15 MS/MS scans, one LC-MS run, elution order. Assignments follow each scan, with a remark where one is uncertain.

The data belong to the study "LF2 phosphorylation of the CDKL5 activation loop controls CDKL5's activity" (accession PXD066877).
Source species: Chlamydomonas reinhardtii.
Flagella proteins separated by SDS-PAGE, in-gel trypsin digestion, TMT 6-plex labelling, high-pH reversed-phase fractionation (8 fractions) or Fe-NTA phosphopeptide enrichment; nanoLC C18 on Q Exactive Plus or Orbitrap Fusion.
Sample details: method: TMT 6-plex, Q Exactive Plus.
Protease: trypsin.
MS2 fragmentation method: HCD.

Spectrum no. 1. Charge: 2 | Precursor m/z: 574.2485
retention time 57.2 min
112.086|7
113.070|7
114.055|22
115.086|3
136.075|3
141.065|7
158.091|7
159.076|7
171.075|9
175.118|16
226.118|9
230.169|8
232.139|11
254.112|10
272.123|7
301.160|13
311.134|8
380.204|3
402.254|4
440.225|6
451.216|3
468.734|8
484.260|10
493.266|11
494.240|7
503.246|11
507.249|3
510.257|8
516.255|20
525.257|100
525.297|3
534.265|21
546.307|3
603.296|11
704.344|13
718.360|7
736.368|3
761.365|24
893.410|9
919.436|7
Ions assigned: 175.118: y1 +R | 232.139: y2 +G | 114.055: b1 +[Acetyl]-A | 171.075: b2 +G | 272.123: b3 +T | 158.091: y1-NH3 | 301.160: y3-H3PO4 | 440.225: y8-H3PO4(2+) | 468.734: y9-H3PO4(2+) | 254.112: b3-H2O | 311.134: b4-H2O | 525.257: precursor-H3PO4(2+) | 141.065: internal-GT-H2O | 159.076: internal-GT | 112.086: R-NH3 immonium | 136.075: Y immonium
Likeliest peptide: [Acetyl]-AGTGTYRS[Phospho]GR
ID confidence: fairly confident
Share of listed intensity explained: 54% | Order not shown by the fragments: G4-S8

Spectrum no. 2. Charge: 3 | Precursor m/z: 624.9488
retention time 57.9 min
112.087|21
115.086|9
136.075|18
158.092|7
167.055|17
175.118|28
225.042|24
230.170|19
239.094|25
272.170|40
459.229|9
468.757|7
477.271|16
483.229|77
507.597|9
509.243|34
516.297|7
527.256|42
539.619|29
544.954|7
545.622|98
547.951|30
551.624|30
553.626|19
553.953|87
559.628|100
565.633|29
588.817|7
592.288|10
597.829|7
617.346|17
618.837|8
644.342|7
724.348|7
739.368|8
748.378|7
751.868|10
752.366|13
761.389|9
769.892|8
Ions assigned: 175.118: y1 +R | 516.297: b4 | 617.346: b5 +T | 468.757: b7(2+) +YR | 618.837: b10(2+) +SGR | 158.092: y1-NH3 | 592.288: precursor-H3PO4(3+) | 112.087: R-NH3 immonium | 136.075: Y immonium | 230.170: intact tag
Likeliest peptide: [TMT6plex]-AGTGTYRSGRS[Phospho]QS[Phospho]R
ID confidence: doubtful
Runners-up: [TMT6plex]-AGTGTYRS[Phospho]GRSQS[Phospho]R (doubtful); [TMT6plex]-AGTGTYRS[Phospho]GRS[Phospho]QSR (doubtful)
The peaks do not settle the modification site.

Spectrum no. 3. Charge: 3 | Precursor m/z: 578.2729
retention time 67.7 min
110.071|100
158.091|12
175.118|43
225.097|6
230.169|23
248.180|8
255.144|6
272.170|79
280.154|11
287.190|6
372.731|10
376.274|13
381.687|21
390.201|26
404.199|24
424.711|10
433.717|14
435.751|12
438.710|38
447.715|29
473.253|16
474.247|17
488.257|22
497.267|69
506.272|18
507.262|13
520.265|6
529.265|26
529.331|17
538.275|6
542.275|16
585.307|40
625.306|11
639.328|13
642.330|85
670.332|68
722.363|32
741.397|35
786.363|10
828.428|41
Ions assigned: 175.118: y1 +R | 488.257: y6 | 585.307: y7 +P | 642.330: y8 +G | 741.397: y9 +V | 828.428: y10 +S | 473.253: b2 +[TMT6plex]-QD | 158.091: y1-NH3 | 625.306: y8-NH3 | 474.247: y11-H2O(2+) | 538.275: y12-H2O(2+) | 542.275: b3-H3PO4 | 670.332: b4-H3PO4 | 404.199: b5-H3PO4(2+) | 447.715: b6-H3PO4(2+) | 225.097: internal-HS | 110.071: H immonium | 230.169: intact tag
Likeliest peptide: [TMT6plex]-QDS[Phospho]QHSVGPGAGGAR
ID confidence: confident
Share of listed intensity explained: 56% | Order not shown by the fragments: Q1-D2, S3-H5, G10-A14

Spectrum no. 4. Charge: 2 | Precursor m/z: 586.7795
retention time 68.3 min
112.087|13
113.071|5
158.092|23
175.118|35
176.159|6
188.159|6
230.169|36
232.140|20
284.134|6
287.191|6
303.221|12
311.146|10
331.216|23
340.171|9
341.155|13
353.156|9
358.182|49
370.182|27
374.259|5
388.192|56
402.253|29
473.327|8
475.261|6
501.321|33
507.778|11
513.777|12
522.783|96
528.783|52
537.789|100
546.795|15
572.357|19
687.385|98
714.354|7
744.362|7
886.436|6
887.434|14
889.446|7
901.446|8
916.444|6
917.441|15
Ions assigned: 175.118: y1 +R | 232.140: y2 +G | 331.216: b1 +[TMT6plex]-T | 402.253: b2 +A | 501.321: b3 +V | 572.357: b4 +A | 687.385: b5 +D | 158.092: y1-NH3 | 388.192: y4-H3PO4 | 744.362: y8-H3PO4 | 303.221: a1 | 374.259: a2 | 473.327: a3 | 537.789: precursor-H3PO4(2+) | 112.087: R-NH3 immonium | 230.169: intact tag
Likeliest peptide: [TMT6plex]-TAVADSS[Phospho]GR
ID confidence: leaning
Runners-up: [TMT6plex]-TAVADS[Phospho]SGR (doubtful)
The peaks do not settle the modification site.

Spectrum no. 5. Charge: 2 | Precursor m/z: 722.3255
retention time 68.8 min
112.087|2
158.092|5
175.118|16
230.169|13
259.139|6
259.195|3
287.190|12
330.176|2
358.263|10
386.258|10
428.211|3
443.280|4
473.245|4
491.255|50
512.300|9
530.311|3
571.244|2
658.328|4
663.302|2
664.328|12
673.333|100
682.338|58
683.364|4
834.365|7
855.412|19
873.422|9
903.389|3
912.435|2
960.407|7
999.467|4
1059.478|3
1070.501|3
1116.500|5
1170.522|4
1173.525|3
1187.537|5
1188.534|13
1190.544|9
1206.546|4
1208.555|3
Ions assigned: 175.118: y1 +R | 491.255: y5 | 663.302: y7 +GD | 834.365: y9 +GN | 287.190: b1 +[TMT6plex]-G | 386.258: b2 +V | 443.280: b3 +G | 158.092: y1-NH3 | 259.139: y2-NH3 | 330.176: y3-NH3 | 473.245: y5-H2O | 903.389: y10-H3PO4 | 960.407: y11-H3PO4 | 1059.478: y12-H3PO4 | 512.300: b4-H3PO4 | 683.364: b6-H3PO4 | 855.412: b8-H3PO4 | 912.435: b9-H3PO4 | 999.467: b10-H3PO4 | 1070.501: b11-H3PO4 | 259.195: a1 | 358.263: a2 | 673.333: precursor-H3PO4(2+) | 112.087: R-NH3 immonium | 230.169: intact tag
Likeliest peptide: [TMT6plex]-GVGS[Phospho]GNGDGSATR
ID confidence: confident
Share of listed intensity explained: 69% | Order not shown by the fragments: G5-N6, G7-D8, G9-T12

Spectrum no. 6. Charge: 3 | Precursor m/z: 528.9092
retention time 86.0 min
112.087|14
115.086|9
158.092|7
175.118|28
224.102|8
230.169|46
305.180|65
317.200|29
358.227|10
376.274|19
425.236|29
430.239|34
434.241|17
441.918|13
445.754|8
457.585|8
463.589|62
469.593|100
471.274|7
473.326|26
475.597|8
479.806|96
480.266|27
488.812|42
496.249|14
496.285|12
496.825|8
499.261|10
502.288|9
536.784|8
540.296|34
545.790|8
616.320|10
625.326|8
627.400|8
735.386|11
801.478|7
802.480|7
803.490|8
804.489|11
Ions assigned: 175.118: y1 +R | 430.239: y4 +PTG | 317.200: b1 +[TMT6plex]-S | 471.274: b3 +PG | 158.092: y1-NH3 | 499.261: y5-H3PO4 | 425.236: y8-H3PO4(2+) | 540.296: b4-H3PO4 | 445.754: b7-H3PO4(2+) | 496.249: precursor-H3PO4(3+) | 112.087: R-NH3 immonium | 230.169: intact tag
Likeliest peptide: [TMT6plex]-SPGS[Phospho]PPRS[Phospho]PTGR
ID confidence: fairly confident
Share of listed intensity explained: 29% | Order not shown by the fragments: P2-G3, S4-S8, P9-G11

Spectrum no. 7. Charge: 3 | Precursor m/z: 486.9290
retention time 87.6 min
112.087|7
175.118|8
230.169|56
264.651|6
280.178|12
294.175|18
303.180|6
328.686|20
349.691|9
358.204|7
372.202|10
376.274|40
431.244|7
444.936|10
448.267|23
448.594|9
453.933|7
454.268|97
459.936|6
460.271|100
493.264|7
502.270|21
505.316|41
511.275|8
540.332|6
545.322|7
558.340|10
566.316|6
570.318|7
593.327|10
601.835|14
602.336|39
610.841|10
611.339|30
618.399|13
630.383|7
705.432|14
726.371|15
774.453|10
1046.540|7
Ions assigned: 376.274: y1 +K[TMT6plex] | 505.316: y2 +E | 618.399: y3 +L | 705.432: y4 +S | 431.244: b2 +[TMT6plex]-SN | 294.175: b3(2+) +R | 774.453: y5-H3PO4 | 570.318: b3-NH3 | 328.686: b4-H3PO4(2+) | 372.202: b5-H3PO4(2+) | 493.264: b7-H3PO4(2+) | 454.268: precursor-H3PO4(3+) | 112.087: R-NH3 immonium | 230.169: intact tag
Likeliest peptide: [TMT6plex]-SNRS[Phospho]SLEK[TMT6plex]
ID confidence: confident
Share of listed intensity explained: 47% | Order not shown by the fragments: S1-N2

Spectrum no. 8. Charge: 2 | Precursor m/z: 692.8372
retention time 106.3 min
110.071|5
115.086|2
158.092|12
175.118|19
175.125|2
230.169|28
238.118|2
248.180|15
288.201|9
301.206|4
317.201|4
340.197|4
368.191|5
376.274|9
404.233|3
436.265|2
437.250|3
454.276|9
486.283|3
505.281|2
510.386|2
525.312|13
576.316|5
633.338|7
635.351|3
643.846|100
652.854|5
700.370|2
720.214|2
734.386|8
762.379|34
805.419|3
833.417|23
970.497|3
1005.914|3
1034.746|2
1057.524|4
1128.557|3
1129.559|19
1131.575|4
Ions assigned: 175.118: y1 +R | 288.201: y2 +L | 317.201: b1 +[TMT6plex]-S | 404.233: b2 +S | 505.281: b3 +T | 576.316: b4 +A | 633.338: b5 +G | 762.379: b6 +E | 833.417: b7 +A | 158.092: y1-NH3 | 454.276: y4-H3PO4 | 525.312: y5-H3PO4 | 970.497: y10-H3PO4 | 734.386: a6 | 805.419: a7 | 643.846: precursor-H3PO4(2+) | 230.169: intact tag
Likeliest peptide: [TMT6plex]-SSTAGEAPS[Phospho]LR
ID confidence: confident
Share of listed intensity explained: 73% | Order not shown by the fragments: P8-S9

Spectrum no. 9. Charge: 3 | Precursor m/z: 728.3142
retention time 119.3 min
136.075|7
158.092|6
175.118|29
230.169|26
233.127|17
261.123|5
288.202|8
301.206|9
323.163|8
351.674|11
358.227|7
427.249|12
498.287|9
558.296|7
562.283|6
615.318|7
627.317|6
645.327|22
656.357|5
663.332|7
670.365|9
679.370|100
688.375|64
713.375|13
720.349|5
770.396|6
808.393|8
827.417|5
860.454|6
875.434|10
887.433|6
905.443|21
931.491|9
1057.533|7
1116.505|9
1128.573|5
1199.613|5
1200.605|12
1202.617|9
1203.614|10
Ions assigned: 175.118: y1 +R | 288.202: y2 +L | 562.283: b4 | 663.332: b5 +T | 720.349: b6 +G | 158.092: y1-NH3 | 558.296: y6-H3PO4 | 808.393: y8-H3PO4 | 905.443: y9-H3PO4 | 498.287: b4-CH4SO | 656.357: b6-CH4SO | 713.375: b7-CH4SO | 770.396: b8-CH4SO | 827.417: b9-CH4SO | 1116.505: b12-CH4SO | 136.075: Y immonium | 230.169: intact tag
Likeliest peptide: [TMT6plex]-M[Oxidation]AGGTGGGGSSDPYSGGSS[Phospho]LR
ID confidence: tentative
Runners-up: [TMT6plex]-M[Oxidation]AGGTGGGGSSDPYSGGS[Phospho]SLR (doubtful)
The peaks do not settle the modification site.

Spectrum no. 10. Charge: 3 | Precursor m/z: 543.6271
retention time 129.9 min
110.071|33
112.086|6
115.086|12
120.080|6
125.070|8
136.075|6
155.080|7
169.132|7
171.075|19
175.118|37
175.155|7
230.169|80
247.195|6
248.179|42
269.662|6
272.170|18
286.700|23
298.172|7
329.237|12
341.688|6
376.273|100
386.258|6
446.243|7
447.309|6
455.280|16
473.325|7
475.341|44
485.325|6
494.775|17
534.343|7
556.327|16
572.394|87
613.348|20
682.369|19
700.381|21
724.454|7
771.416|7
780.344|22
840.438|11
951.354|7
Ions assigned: 376.273: y1 +K[TMT6plex] | 475.341: y2 +V | 572.394: y3 +P | 286.700: y3(2+) | 329.237: b1 +[TMT6plex]-V | 386.258: b2 +G | 455.280: b3-H3PO4 | 556.327: b4-H3PO4 | 613.348: b5-H3PO4 | 700.381: b6-H3PO4 | 780.344: b6-H2O | 771.416: b7-H3PO4 | 298.172: internal-TPV | 230.169: intact tag
Likeliest peptide: [TMT6plex]-VGS[Phospho]TGSASTPVK[TMT6plex]
ID confidence: fairly confident
Runners-up: [TMT6plex]-VGST[Phospho]GSASTPVK[TMT6plex] (doubtful)
The peaks do not settle the modification site.
Share of listed intensity explained: 59% | Order not shown by the fragments: S3-T9

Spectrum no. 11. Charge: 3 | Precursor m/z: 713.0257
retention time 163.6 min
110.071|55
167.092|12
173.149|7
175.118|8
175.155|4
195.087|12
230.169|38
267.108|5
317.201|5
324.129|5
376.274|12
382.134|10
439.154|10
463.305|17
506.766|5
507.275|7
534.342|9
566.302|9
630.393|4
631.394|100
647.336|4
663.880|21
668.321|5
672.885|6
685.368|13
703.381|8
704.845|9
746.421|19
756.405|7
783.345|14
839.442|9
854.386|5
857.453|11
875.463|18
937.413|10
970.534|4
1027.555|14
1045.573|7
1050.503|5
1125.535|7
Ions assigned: 376.274: y1 +K[TMT6plex] | 463.305: y2 +S | 534.342: y3 +A | 631.394: y4 +P | 746.421: y5 +D | 875.463: y6 +E | 506.766: y7(2+) +H | 317.201: b1 +[TMT6plex]-S | 668.321: b4 +T[Phospho]GL | 783.345: b5 +D | 854.386: b6 +A | 1125.535: b9 +TLG | 685.368: b5-H3PO4 | 756.405: b6-H3PO4 | 857.453: b7-H3PO4 | 937.413: b7-H2O | 970.534: b8-H3PO4 | 1050.503: b8-H2O | 1027.555: b9-H3PO4 | 647.336: b11-H3PO4(2+) | 704.845: b12-H3PO4(2+) | 167.092: internal-GH-CO | 195.087: internal-GH | 267.108: internal-HE | 324.129: internal-GHE | 382.134: internal-HED | 439.154: internal-GHED | 110.071: H immonium | 230.169: intact tag
Likeliest peptide: [TMT6plex]-ST[Phospho]GLDATLGHEDPASK[TMT6plex]
ID confidence: fairly confident
Runners-up: [TMT6plex]-S[Phospho]TGLDATLGHEDPASK[TMT6plex] (doubtful)
The peaks do not settle the modification site.
Share of listed intensity explained: 83% | Order not shown by the fragments: T2-L4, T7-G9

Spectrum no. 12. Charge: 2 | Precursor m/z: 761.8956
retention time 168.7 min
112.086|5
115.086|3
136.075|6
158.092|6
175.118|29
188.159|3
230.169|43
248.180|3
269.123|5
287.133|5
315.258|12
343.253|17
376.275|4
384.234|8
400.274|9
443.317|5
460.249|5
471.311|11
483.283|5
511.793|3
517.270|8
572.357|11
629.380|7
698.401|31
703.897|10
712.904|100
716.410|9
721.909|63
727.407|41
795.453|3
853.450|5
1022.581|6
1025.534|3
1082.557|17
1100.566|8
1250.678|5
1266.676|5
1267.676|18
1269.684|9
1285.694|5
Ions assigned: 175.118: y1 +R | 460.249: y4 +GVE | 517.270: y5 +G | 727.407: y7 +PL | 343.253: b1 +[TMT6plex]-L | 400.274: b2 +G | 471.311: b3 +A | 572.357: b4 +T | 629.380: b5 +G | 158.092: y1-NH3 | 287.133: y2-NH3 | 853.450: y9-H3PO4 | 1025.534: y11-H3PO4 | 1082.557: y12-H3PO4 | 698.401: b6-H3PO4 | 795.453: b7-H3PO4 | 1022.581: b10-H3PO4 | 1250.678: b12-H3PO4 | 315.258: a1 | 443.317: a3 | 712.904: precursor-H3PO4(2+) | 112.086: R-NH3 immonium | 230.169: intact tag
Likeliest peptide: [TMT6plex]-LGATGS[Phospho]PLGGVER
ID confidence: confident
Share of listed intensity explained: 70% | Order not shown by the fragments: P7-L8, G10-E12

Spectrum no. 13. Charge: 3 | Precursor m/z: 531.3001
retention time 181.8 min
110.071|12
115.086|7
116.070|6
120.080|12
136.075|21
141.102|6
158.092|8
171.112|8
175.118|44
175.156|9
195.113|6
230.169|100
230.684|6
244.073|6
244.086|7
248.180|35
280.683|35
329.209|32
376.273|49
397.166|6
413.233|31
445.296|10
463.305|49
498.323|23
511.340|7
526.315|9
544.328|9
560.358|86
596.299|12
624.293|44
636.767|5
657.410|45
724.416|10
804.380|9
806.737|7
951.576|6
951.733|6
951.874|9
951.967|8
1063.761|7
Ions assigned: 376.273: y1 +K[TMT6plex] | 463.305: y2 +S | 560.358: y3 +P | 280.683: y3(2+) | 657.410: y4 +P | 329.209: y4(2+) | 397.166: b1 +[TMT6plex]-S[Phospho] | 624.293: b3 +NL | 445.296: y2-H2O | 951.576: y7-NH3 | 413.233: b2-H3PO4 | 526.315: b3-H3PO4 | 724.416: b5-H3PO4 | 804.380: b5-H2O | 596.299: a3 | 195.113: internal-PP | 230.169: intact tag
Likeliest peptide: [TMT6plex]-S[Phospho]NLPTIPPSK[TMT6plex]
ID confidence: confident
Share of listed intensity explained: 67% | Order not shown by the fragments: N2-L3, P4-I6

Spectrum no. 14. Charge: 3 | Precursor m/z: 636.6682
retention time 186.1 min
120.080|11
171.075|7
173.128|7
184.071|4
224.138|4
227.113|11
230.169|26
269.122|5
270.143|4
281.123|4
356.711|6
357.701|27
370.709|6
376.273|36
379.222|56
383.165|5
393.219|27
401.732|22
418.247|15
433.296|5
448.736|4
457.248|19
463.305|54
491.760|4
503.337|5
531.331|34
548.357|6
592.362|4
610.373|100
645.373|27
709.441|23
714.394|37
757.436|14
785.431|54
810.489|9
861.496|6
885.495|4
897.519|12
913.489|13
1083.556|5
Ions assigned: 376.273: y1 +K[TMT6plex] | 463.305: y2 +S | 610.373: y3 +F | 709.441: y4 +V | 810.489: y5 +T | 897.519: y6 +S | 418.247: b2 +[TMT6plex]-ST | 531.331: b3 +L | 645.373: b4 +N | 592.362: y3-H2O | 714.394: b5-H3PO4 | 785.431: b6-H3PO4 | 913.489: b7-H3PO4 | 503.337: a3 | 120.080: F immonium | 230.169: intact tag
Likeliest peptide: [TMT6plex]-STLNS[Phospho]AQSTVFSK[TMT6plex]
ID confidence: confident
Share of listed intensity explained: 64% | Order not shown by the fragments: S1-T2, S5-Q7

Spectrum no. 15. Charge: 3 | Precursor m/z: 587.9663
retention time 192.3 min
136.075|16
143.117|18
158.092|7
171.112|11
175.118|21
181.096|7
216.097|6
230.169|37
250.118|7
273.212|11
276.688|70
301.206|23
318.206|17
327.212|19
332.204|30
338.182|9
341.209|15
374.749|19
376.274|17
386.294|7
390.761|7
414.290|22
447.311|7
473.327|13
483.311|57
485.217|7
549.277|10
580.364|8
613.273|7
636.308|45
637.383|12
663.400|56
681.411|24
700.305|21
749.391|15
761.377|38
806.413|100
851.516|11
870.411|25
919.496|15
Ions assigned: 175.118: y1 +R | 338.182: y2 +Y | 485.217: y3 +M[Oxidation] | 613.273: y4 +Q | 700.305: y5 +S | 870.411: y7 +GL | 301.206: b1 +[TMT6plex]-A | 414.290: b2 +L | 158.092: y1-NH3 | 549.277: y4-CH4SO | 636.308: y5-CH4SO | 749.391: y6-CH4SO | 806.413: y7-CH4SO | 919.496: y8-CH4SO | 483.311: b3-H3PO4 | 580.364: b4-H3PO4 | 681.411: b5-H3PO4 | 761.377: b5-H2O | 851.516: b7-H3PO4 | 273.212: a1 | 386.294: a2 | 136.075: Y immonium | 230.169: intact tag
Likeliest peptide: [TMT6plex]-ALS[Phospho]PTIGLSQM[Oxidation]YR
ID confidence: confident
Share of listed intensity explained: 62% | Order not shown by the fragments: S3-I6, G7-L8